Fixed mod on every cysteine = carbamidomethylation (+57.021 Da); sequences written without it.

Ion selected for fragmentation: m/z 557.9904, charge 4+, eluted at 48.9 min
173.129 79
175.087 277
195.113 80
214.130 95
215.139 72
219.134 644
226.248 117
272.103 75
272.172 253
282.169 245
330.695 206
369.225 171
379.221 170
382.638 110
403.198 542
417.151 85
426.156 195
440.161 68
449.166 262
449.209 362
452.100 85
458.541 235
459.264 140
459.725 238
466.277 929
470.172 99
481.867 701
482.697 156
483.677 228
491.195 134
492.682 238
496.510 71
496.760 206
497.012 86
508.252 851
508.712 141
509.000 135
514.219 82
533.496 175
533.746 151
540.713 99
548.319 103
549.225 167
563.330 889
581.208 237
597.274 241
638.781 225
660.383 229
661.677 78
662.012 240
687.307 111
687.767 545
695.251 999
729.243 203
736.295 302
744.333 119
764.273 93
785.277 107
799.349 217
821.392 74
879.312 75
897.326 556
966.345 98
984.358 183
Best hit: HM[Oxidation]S[Phospho]PPT[Phospho]PPKAAT[Phospho]PPPPPPR (prob. 90%)
Modifications: oxidation on M2, phosphorylation on S3, phosphorylation on T6 and phosphorylation on T12
Elemental formula: C90H144N25O33P3S
Calculated monoisotopic mass: 2227.9292 Da
Precursor error: +1.5 ppm
Matched intensity: 30%
Backbone bonds with an ion: 7 of 18
Fragment matches: y2 (272.172), y3 (369.225), y4 (466.277), y5 (563.330), y5 2+ (282.169), y6 (660.383), y6 2+ (330.695), y7 2+ (379.221), b3 (452.100), b13 2+ (785.277), b6-H3PO4 (729.243), b12-H3PO4 2+ (687.767), b13-H3PO4 2+ (736.295), prec-H3PO4 4+ (533.496), prec-H3PO4 4+ 13C (533.746)

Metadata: Origin (species): Arabidopsis thaliana. The sample: strain: Col-0; genotype: wild type; material: shoot; treatment: abscisic acid (ABA); dose: 50 µM; time: 90 min; extract: phosphopeptide enrichment (HAMMOC). The digesting enzyme was trypsin. Recorded with HCD fragmentation (instrument: Q Exactive).